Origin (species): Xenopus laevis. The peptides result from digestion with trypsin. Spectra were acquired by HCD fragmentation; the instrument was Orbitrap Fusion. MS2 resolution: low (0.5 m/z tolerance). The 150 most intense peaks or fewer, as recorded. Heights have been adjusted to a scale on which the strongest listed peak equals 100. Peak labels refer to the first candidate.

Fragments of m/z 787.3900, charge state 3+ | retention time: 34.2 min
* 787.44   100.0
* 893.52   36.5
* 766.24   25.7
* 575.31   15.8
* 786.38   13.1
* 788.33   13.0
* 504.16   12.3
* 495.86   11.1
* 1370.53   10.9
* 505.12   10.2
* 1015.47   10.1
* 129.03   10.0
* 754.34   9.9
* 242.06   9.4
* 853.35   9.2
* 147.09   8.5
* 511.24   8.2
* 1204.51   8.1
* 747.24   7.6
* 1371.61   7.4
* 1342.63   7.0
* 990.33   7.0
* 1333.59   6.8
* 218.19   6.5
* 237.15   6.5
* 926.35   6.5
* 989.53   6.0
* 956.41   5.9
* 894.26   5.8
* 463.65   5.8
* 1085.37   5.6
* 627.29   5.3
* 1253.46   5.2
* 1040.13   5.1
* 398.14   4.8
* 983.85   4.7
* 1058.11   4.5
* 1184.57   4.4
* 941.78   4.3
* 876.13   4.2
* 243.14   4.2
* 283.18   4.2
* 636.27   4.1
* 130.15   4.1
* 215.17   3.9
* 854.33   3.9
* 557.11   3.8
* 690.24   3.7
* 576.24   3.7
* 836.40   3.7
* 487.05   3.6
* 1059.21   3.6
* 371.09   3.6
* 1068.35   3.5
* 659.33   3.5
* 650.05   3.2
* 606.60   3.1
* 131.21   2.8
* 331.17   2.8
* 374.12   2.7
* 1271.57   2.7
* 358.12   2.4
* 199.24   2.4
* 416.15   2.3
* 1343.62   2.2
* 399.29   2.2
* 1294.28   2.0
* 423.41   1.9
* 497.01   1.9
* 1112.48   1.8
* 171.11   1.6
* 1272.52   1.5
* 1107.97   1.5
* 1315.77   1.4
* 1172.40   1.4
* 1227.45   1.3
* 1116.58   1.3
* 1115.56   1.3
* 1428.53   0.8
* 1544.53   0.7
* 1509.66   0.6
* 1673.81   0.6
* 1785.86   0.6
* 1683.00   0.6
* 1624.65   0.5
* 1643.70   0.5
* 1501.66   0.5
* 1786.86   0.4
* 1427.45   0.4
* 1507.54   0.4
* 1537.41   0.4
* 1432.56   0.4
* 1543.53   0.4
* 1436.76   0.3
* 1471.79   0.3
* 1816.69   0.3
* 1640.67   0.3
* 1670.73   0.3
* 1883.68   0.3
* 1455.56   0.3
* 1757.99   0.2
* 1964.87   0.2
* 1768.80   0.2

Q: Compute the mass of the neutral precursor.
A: Neutral mass: 2359.148 Da; formula: (m/z − 1.00728) × 3.

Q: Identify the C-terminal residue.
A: Lysine, K.

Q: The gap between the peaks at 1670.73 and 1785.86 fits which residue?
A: They sit 115.13 apart, and that matches aspartate (D) (residue mass 115.03).

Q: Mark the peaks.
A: y1 147.09; y2 218.19; y3 331.17; y5 575.31; y6 690.24; y7 853.35; y8 990.33; y8(2+) 495.86; b9 956.41; b10 1085.37; b11 1184.57; b12 1271.57; b12(2+) 636.27; b13 1370.53; b14(2+) 754.34; b15 1670.73; b16 1785.86; b16(2+) 893.52; b17(2+) 941.78; b18(2+) 1015.47; b20(2+) 1107.97; y1-18 129.03; b7-18 766.24; b12-18(2+) 627.29; a2 215.17; y5 13C 576.24; y7 13C 854.33; b12 13C 1272.52; b13 13C 1371.61; b16 13C 1786.86

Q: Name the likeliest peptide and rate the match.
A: IETGVRQGDEVSVHYDPM(+15.99)IAK (0.99)

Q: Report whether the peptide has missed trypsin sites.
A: 1, located after R6.